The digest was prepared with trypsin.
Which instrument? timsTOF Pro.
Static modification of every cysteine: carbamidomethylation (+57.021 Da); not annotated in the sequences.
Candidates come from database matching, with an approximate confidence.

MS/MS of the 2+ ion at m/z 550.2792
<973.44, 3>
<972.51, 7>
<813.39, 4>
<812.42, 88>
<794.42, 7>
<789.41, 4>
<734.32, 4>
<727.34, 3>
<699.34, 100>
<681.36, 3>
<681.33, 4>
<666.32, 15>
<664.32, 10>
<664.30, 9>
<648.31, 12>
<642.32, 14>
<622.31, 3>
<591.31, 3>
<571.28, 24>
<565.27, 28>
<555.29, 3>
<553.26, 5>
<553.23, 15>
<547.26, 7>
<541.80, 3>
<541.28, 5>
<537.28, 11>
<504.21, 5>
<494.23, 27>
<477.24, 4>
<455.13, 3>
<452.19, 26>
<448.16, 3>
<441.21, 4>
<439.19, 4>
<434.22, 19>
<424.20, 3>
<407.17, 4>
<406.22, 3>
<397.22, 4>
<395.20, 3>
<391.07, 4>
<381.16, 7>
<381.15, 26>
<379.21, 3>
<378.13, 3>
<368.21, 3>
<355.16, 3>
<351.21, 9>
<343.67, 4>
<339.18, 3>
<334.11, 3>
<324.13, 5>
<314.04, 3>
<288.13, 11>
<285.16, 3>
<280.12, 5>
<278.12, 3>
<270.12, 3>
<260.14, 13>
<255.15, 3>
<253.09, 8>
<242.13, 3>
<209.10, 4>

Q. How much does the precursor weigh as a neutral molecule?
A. The m/z less the proton mass (1.00728), all multiplied by 2, is 1098.544 Da.

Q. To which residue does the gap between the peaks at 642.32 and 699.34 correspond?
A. Measured gap 57.02 versus residue mass 57.02: a match to glycine (G).

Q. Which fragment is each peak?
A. y4 = 434.22, y5 +H = 571.28, y6 +A = 642.32, y7 +G = 699.34, y8 +I = 812.42, b2 +TW = 288.13, y7-H2O = 681.33, y8-H2O = 794.42, b2-H2O = 270.12, a2 = 260.14, internal AH = 209.10, internal AHD = 324.13, internal GAHD = 381.15

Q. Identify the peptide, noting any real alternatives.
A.
1. TWIGAHDATK: firm

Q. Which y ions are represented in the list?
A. y4, y5, y6, y7 and y8.

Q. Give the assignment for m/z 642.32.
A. Peak m/z 642.32 -> y6: the last 6 residues (AHDATK), charge 1+.